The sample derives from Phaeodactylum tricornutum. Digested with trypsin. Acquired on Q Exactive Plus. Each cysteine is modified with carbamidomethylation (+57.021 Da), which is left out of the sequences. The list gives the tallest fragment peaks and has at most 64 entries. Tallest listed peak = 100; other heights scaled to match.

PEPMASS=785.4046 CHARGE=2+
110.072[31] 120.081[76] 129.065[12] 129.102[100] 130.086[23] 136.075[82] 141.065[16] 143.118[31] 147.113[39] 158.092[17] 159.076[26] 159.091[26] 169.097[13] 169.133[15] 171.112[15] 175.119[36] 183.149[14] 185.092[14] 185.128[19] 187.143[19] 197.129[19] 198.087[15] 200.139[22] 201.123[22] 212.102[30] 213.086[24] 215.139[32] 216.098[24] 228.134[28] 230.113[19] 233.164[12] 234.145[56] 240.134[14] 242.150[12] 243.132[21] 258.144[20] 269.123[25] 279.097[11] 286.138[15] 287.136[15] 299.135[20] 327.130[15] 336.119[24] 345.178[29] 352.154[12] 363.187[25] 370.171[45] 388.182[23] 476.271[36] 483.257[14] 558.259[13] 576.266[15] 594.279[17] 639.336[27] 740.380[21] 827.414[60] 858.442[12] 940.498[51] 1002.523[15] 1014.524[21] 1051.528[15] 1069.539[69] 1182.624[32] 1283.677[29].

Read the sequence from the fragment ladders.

The precursor at m/z 785.4046, charge 2+, has a neutral mass of 1568.795 Da.

Stepping through the y ions from the C-terminus, beginning from water plus a proton (19.018):
y1 147.113: +128.095 = K
y2 234.145: +87.032 = S
y3 363.187: +129.042 = E
y4 476.271: +113.084 = L/I
y5 639.336: +163.065 = Y
y6 740.380: +101.044 = T
y7 827.414: +87.034 = S
y8 940.498: +113.084 = L/I
y9 1069.539: +129.041 = E
y10 1182.624: +113.085 = L/I
y11 1283.677: +101.053 = T
Beyond the last y ion, up to the whole peptide (MH+): 286.12 = residues not identified by this step

b series (read from the N-terminus; start 1.007, a proton):
b2 159.076: +158.069 = a mass that would fit A + S, or G + T
b3 287.136: +128.060 = Q
b4 388.182: +101.046 = T

The steps fix [158.069 Da]QTLELSTYLESK, where a mass stands for residues that they leave open. L = Leu or Ile.

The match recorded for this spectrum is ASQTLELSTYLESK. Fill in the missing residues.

Gap 158.069 -> AS (158.069)
Total: 1568.793 Da calculated, 1568.795 Da from the precursor.

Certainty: 0.99
Fragment assignments:
y1	147.113
y2	234.145
y3	363.187
y4	476.271
y5	639.336
y6	740.380
y7	827.414
y8	940.498
y9	1069.539
y10	1182.624
y11	1283.677
b2	159.076
b3	287.136
b4	388.182
y1-18	129.102
y1-17	130.086
y3-18	345.178
y9-18	1051.528
b2-18	141.065
b3-18	269.123
b4-18	370.171
b5-18	483.257
int(TL-28)	187.143
int(TL-18)	197.129
int(SQ-18)	198.087
int(LS)	201.123
int(QT-18)	212.102
int(TL)	215.139
int(SQ)	216.098
int(QT)	230.113
int(LE)	243.132
immonium Y	136.075